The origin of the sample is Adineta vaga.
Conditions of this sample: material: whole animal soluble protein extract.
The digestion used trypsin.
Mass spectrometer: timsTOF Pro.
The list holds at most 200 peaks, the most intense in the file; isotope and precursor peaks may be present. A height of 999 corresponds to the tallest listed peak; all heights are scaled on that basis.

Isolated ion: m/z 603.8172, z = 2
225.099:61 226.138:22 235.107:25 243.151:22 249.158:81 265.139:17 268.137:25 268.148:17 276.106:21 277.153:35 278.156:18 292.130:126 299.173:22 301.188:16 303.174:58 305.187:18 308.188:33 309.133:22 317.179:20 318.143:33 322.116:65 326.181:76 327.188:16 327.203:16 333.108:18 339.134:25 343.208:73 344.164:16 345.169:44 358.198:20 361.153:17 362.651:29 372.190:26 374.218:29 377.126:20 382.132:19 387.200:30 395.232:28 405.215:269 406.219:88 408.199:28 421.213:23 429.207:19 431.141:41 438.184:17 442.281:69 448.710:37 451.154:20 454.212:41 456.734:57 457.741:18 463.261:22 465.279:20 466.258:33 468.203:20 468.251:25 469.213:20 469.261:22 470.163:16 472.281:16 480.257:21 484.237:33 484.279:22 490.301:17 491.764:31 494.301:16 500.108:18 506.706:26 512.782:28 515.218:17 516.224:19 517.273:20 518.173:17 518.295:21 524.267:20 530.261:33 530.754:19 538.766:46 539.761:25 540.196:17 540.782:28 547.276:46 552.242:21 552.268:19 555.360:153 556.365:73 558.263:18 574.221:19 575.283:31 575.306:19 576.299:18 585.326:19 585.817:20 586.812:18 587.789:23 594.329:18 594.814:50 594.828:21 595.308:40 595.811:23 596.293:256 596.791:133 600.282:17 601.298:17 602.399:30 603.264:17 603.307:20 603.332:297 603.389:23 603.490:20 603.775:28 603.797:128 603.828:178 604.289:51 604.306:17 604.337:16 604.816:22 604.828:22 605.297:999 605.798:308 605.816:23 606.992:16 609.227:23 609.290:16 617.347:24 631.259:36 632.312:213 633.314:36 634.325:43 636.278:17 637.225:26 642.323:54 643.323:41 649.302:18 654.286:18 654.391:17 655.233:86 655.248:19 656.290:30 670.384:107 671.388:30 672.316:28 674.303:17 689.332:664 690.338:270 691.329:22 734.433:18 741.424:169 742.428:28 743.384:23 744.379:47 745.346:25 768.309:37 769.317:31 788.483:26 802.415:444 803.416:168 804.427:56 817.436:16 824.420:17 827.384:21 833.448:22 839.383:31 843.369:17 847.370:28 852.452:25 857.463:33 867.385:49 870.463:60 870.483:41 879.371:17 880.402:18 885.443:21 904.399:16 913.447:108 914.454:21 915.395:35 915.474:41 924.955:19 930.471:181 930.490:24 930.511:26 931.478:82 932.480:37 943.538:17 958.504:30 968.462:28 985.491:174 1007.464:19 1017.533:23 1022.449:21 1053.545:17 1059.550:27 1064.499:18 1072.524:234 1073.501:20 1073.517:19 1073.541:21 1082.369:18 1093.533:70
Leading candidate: IYQIGGSNAQR (confident, 99%)
Chemical formula: C51H83N17O17
Error: +3.8 ppm
Intensity explained: 32%
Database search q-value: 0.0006
Precursor neutral mass: 1205.620 Da
Order not fixed by the main ion series: S7-N8, Q10-R11
Assigned peaks: 249.158 a_2 | 277.153 b_2 | 292.130 int YQ | 299.173 int QIG | 303.174 y_2 | 345.169 y_7^2 | 374.218 y_3 | 387.200 b_3-H2O | 405.215 b_3 | 406.219 b_3 M+1 | 456.734 y_9-H2O^2 | 490.301 a_4 | 518.295 b_4 | 538.766 y_10-NH3^2 | 547.276 y_10^2 | 558.263 y_5-NH3 | 575.283 y_5 | 594.814 p-H2O^2 | 595.308 p-NH3^2 | 595.811 p-NH3^2 M+1 | 632.312 y_6 | 633.314 y_6 M+1 | 672.316 y_7-NH3 | 689.332 y_7 | 690.338 y_7 M+1 | 802.415 y_8 | 803.416 y_8 M+1 | 913.447 y_9-NH3 | 914.454 y_9-NH3 M+1 | 930.471 y_9 | 931.478 y_9 M+1 | 932.480 y_9 M+2 | 1093.533 y_10